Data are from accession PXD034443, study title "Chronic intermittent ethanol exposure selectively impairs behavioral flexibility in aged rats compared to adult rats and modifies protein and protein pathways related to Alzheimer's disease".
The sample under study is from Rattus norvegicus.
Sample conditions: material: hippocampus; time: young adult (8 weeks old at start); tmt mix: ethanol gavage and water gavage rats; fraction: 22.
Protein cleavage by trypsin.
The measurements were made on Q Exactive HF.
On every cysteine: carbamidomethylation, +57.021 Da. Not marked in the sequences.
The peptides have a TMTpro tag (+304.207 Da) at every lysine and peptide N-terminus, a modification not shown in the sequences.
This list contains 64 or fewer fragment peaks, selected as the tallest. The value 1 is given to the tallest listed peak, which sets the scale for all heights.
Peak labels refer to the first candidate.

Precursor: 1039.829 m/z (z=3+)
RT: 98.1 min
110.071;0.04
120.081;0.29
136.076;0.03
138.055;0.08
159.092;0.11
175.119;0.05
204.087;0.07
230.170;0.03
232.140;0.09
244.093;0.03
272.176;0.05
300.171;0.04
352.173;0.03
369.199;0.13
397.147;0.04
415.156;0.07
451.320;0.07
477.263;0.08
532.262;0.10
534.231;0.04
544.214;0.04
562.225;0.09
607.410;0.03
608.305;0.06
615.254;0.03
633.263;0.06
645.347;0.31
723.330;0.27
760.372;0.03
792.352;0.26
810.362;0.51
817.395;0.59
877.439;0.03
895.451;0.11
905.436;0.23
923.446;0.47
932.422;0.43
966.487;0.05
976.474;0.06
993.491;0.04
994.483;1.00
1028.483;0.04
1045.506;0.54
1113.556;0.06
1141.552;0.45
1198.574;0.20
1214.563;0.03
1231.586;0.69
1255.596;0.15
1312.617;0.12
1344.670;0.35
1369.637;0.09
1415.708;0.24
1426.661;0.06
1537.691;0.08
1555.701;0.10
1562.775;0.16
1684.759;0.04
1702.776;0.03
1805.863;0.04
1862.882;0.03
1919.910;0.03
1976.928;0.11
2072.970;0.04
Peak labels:
175.119 → y1 +R
232.140 → y2 +G
369.199 → y3 +H
532.262 → y4 +Y
645.347 → y5 +L
760.372 → y6 +D
817.395 → y7 +G
932.422 → y8 +D
1045.506 → y9 +L
1231.586 → y10 +W
1344.670 → y11 +L
1415.708 → y12 +A
1562.775 → y13 +F
1805.863 → y16 +GGE
1862.882 → y17 +G
1919.910 → y18 +G
1976.928 → y19 +G
477.263 → b2 +GD
608.305 → b3 +M
723.330 → b4 +D
810.362 → b5 +S
923.446 → b6 +L
994.483 → b7 +A
1141.552 → b8 +F
1198.574 → b9 +G
1255.596 → b10 +G
1312.617 → b11 +G
1369.637 → b12 +G
1426.661 → b13 +G
1555.701 → b14 +E
1702.776 → b15 +F
2072.970 → b18 +ALW
352.173 → y3-NH3
1028.483 → y9-NH3
1214.563 → y10-NH3
792.352 → b5-H2O
905.436 → b6-H2O
976.474 → b7-H2O
1537.691 → b14-H2O
1684.759 → b15-H2O
895.451 → a6
966.487 → a7
1113.556 → a8
244.093 → internal GGE
272.176 → internal LW-CO
300.171 → internal LW
110.071 → Imm-H
120.081 → Imm-F
136.076 → Imm-Y
159.092 → Imm-W
Shortlist:
1. GDMDSLAFGGGGGEFALWLDGDLYHGR [confident]
Explained intensity: 93%; Bond coverage: 25 of 26; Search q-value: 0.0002; Protein's organism: Rattus norvegicus; Precursor neutral mass: 3116.465 Da